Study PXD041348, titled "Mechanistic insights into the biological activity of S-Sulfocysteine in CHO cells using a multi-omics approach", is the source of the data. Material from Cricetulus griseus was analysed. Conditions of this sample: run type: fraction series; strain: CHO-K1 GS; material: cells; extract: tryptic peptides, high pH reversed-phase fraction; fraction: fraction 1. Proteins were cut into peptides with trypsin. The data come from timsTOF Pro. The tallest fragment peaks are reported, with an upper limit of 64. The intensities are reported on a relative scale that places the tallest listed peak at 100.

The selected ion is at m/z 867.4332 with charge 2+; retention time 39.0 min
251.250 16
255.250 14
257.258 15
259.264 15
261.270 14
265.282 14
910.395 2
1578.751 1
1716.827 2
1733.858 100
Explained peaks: 910.395 b5, 1733.858 precursor
Candidate: (tmtpro)-SC(cam)NEDGNTTK(tmtpro)
Confidence: 0.60
Precursor neutral mass: 1732.852 Da